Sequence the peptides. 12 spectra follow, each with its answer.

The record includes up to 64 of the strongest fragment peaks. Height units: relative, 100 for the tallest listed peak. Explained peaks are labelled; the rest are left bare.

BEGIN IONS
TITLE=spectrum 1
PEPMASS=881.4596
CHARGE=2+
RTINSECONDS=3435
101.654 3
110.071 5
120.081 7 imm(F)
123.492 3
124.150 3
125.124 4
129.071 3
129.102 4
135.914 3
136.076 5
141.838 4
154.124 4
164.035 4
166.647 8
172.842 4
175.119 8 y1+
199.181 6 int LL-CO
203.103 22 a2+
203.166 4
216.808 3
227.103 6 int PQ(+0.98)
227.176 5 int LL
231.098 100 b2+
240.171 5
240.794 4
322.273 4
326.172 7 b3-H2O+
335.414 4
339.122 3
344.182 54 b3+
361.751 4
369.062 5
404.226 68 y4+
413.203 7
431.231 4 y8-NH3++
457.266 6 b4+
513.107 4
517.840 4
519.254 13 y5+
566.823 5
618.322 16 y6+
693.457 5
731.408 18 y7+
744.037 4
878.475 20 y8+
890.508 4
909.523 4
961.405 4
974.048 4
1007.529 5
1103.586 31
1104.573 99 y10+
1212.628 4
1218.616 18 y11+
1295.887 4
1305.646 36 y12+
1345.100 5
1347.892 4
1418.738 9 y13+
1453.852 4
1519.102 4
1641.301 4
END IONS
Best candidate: TELLSNPQ(+0.98)FIVDGATR
Confidence: 0.95

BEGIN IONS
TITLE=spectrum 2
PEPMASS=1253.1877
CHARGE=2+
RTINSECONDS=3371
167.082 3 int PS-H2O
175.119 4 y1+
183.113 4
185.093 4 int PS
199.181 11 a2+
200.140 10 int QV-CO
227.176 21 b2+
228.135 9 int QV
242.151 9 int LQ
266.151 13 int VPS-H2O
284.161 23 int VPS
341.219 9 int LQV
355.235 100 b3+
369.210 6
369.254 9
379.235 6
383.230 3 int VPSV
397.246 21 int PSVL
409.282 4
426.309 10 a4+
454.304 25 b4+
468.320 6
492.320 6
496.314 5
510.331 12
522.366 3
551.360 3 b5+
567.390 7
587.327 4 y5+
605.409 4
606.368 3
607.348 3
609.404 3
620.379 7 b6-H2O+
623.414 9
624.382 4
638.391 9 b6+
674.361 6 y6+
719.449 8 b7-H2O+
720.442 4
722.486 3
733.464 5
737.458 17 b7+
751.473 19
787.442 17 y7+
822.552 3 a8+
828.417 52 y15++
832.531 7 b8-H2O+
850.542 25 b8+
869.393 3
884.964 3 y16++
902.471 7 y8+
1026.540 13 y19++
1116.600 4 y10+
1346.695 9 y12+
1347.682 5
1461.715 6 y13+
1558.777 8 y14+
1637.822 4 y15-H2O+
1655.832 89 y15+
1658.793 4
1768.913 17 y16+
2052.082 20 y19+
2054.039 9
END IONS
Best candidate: LLQVPSVLPPDTETLDLSGNQLR
Confidence: 0.99

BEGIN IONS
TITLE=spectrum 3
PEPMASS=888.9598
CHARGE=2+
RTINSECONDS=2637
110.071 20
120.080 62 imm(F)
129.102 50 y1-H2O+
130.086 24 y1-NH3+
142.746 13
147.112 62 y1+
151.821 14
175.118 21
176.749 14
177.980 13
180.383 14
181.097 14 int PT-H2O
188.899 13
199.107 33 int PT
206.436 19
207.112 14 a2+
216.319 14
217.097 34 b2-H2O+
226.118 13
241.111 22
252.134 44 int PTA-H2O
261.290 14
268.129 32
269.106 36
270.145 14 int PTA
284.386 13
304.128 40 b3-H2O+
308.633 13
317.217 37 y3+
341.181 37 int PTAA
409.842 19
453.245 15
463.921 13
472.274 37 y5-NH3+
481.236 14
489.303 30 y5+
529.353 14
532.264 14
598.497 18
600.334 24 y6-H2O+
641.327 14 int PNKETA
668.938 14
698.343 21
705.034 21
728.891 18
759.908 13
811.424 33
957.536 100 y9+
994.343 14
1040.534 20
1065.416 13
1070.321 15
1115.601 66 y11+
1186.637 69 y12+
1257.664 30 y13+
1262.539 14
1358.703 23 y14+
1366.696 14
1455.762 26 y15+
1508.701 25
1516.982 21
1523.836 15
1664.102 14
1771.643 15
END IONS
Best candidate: FSSPTAAGTPNKETAGLK
Confidence: 0.99

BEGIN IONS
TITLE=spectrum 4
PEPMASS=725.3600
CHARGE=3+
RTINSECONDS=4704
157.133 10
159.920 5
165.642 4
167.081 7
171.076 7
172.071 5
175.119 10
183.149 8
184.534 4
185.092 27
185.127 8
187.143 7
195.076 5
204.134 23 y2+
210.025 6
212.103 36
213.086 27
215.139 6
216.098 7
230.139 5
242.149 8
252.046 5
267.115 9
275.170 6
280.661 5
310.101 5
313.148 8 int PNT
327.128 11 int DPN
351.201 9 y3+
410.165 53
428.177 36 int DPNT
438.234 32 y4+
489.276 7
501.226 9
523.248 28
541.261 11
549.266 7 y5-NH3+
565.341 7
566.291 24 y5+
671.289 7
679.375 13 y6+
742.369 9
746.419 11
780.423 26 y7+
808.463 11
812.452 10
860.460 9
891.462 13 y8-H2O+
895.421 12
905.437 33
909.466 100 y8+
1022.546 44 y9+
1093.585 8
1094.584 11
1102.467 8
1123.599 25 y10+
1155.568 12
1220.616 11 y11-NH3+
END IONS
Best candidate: (+42.01)-LYSYRDPNTIETLQSFGK
Confidence: 0.90

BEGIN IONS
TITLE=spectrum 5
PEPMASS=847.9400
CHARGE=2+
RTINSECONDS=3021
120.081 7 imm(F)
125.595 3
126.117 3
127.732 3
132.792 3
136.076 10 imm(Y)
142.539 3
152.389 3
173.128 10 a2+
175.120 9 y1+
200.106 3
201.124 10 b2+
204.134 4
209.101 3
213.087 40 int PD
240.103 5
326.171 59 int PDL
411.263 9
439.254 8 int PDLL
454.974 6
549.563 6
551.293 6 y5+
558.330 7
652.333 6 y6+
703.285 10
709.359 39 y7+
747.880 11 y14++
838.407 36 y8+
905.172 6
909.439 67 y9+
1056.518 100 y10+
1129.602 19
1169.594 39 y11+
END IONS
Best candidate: VTPDLLFAEGTAAYAR
Confidence: 0.99

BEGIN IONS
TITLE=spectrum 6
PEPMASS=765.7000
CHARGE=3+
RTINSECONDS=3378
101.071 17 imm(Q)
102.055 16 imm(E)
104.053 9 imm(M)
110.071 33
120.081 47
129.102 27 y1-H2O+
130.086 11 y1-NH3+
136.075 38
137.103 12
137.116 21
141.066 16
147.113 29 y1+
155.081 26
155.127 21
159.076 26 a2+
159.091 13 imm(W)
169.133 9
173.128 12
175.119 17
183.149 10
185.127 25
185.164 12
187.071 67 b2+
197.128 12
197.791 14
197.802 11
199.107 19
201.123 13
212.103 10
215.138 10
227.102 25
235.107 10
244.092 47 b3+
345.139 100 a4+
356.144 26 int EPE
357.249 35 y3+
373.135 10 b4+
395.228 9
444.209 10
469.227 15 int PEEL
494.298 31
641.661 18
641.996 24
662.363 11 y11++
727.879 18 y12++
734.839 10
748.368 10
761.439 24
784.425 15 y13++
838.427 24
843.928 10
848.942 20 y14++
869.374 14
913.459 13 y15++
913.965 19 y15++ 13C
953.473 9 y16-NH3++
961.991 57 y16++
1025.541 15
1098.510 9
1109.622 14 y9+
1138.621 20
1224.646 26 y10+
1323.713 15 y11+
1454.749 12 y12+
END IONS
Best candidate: GEGEPEELMVDNWRPAQPLK
Confidence: 0.90

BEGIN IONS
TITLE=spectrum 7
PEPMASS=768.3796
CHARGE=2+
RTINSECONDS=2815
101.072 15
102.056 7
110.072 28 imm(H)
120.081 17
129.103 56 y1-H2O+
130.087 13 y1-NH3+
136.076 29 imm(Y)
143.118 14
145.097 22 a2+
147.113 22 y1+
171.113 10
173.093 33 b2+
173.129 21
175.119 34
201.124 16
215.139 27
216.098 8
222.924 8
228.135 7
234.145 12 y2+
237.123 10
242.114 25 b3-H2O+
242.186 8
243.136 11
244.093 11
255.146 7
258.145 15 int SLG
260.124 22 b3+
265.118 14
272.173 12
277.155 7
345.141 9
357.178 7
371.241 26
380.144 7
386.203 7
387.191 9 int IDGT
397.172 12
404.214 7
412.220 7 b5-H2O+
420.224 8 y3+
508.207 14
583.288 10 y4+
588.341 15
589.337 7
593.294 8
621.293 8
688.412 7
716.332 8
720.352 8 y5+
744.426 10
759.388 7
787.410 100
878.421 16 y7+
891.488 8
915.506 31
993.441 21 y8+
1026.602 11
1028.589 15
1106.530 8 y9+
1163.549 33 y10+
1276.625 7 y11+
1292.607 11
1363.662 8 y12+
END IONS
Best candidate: TASLGIDGTHYWSK
Confidence: 0.99

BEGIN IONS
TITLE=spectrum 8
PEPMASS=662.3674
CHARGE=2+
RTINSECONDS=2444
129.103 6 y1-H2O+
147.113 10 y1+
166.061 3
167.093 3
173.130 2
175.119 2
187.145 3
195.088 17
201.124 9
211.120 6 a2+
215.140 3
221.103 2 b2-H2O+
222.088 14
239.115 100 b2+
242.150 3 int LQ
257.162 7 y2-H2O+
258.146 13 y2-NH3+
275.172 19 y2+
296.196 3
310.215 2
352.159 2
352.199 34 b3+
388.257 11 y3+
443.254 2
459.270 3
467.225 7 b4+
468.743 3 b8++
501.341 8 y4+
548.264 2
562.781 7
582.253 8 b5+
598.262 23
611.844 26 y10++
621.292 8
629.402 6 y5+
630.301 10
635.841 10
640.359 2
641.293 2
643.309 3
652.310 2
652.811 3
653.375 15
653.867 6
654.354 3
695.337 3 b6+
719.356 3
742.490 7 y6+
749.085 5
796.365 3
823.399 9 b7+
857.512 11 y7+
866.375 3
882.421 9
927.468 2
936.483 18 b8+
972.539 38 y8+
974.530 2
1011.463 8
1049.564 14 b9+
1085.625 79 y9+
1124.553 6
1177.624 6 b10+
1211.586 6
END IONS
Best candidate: THLDDLQLIQK
Confidence: 0.99

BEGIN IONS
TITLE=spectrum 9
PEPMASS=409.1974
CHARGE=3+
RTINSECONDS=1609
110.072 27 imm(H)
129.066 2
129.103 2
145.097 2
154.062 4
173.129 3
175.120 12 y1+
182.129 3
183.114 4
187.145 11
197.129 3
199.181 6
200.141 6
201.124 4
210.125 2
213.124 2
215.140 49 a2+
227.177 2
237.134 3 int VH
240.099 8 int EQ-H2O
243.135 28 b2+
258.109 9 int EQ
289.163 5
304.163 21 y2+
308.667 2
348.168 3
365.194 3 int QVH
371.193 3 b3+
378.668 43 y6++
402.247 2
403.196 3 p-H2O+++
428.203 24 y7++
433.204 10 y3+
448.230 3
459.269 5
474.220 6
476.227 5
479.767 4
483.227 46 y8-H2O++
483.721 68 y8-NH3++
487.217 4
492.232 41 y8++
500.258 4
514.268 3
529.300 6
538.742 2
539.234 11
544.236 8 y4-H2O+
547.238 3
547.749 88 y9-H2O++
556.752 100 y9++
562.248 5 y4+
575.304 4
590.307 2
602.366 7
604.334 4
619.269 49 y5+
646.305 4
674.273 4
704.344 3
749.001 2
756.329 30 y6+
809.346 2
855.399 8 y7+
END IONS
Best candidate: LEQVHGEEER
Confidence: 0.99

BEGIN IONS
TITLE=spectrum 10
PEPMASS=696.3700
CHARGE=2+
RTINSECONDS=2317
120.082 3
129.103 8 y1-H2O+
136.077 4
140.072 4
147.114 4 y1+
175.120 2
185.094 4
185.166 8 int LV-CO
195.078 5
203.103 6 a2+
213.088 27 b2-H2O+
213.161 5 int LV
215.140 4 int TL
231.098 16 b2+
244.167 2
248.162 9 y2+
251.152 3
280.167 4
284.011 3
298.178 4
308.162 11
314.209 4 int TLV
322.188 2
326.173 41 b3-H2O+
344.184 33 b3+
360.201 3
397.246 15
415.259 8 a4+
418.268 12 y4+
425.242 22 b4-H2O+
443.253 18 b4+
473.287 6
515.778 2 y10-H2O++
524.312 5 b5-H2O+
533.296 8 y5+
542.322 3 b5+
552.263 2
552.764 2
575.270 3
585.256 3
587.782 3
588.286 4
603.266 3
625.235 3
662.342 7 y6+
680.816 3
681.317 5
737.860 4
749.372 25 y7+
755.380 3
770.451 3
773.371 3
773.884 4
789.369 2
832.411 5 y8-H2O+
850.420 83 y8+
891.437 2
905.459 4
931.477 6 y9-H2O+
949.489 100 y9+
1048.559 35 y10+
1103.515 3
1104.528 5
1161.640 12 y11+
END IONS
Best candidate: ETLVVTSEDGITK
Confidence: 0.99

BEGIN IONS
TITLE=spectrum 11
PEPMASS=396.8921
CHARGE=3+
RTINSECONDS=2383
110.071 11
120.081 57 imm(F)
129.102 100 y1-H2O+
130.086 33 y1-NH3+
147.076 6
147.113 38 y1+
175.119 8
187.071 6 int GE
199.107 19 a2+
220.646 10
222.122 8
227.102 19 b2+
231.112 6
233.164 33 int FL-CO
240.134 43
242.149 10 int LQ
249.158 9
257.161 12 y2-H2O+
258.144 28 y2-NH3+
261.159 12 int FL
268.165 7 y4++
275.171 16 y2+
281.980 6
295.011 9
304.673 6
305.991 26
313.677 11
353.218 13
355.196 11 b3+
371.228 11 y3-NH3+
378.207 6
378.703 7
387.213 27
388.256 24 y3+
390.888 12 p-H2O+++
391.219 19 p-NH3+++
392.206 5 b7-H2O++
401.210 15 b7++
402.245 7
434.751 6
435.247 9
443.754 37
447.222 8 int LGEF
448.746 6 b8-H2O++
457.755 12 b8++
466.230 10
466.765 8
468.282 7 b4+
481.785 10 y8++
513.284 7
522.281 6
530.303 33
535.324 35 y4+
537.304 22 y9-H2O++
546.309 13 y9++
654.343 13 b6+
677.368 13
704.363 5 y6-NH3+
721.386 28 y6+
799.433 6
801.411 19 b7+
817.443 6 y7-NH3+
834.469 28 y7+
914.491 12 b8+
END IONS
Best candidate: PEKLGEFLQK
Confidence: 0.99

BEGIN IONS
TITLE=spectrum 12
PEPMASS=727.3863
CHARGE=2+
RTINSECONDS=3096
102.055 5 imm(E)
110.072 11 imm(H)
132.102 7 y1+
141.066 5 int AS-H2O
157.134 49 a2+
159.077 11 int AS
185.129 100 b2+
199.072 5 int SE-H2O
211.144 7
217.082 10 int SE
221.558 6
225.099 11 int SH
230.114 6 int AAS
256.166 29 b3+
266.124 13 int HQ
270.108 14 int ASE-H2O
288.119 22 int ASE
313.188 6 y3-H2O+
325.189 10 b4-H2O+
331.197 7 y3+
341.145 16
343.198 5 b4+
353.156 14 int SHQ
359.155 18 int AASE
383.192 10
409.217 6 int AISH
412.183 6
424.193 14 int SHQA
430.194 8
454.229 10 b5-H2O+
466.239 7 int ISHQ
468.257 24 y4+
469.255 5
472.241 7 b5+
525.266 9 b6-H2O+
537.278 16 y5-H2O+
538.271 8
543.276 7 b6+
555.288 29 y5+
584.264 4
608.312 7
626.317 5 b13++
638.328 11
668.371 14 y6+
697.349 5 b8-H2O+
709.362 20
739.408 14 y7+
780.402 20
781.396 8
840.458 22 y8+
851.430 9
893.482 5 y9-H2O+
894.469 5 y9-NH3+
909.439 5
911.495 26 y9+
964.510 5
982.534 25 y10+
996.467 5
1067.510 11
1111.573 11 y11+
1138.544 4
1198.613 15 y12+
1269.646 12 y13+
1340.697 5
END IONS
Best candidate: LAASEAATAISHQAI
Confidence: 0.99

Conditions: Sampled organism(s): Homo sapiens. Ions fragmented via HCD.